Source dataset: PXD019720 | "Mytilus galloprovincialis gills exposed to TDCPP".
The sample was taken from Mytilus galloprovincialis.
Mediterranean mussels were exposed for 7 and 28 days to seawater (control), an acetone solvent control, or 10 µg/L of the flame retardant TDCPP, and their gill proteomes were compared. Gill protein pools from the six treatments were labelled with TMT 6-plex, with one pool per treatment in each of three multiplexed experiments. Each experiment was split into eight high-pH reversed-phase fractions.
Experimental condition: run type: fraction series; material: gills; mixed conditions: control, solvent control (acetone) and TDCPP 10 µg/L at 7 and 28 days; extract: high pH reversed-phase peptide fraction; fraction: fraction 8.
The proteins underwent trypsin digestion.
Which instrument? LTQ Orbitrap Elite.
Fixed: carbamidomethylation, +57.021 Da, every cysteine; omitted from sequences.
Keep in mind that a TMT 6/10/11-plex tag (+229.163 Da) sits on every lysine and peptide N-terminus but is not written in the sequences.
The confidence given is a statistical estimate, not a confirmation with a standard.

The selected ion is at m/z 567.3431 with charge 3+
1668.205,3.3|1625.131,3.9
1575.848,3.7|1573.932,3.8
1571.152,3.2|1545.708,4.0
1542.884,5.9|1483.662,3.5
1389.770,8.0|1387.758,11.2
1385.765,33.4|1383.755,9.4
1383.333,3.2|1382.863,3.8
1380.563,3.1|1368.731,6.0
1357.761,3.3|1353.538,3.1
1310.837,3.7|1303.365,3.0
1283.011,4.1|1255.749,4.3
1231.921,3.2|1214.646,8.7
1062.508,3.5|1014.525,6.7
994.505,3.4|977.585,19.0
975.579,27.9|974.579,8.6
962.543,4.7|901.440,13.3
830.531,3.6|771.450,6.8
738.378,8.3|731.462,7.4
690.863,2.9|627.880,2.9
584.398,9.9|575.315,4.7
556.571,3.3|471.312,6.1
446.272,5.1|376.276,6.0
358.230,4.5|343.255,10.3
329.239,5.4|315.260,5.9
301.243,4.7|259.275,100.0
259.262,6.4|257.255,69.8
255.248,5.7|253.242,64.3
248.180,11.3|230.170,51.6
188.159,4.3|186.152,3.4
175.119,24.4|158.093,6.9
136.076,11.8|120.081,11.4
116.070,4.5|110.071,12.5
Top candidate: VKLYYESLAR
Estimated confidence: very likely
Modified residues: only the fixed ones
Molecular formula: C74[13C]8H132N16[15N]2O20
Calculated monoisotopic mass: 1699.0074 Da
Precursor mass error: +0.0 ppm
Matched intensity: 20%
Bonds covered: 7 of 9
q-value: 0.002
Protein: Rab GDP dissociation inhibitor (MGAL_10B006587, A0A8B6BG90)
Protein's organism: Mytilus galloprovincialis
Annotated peaks: imm(Y) = 136.076; y1-NH3 = 158.093; y1 = 175.119; cleaved tag = 230.170; a1 = 301.243; b1 = 329.239; y4 = 446.272; y5 = 575.315; b6 2+ = 627.880; y6 = 738.378; y7 = 901.440; y8 = 1014.525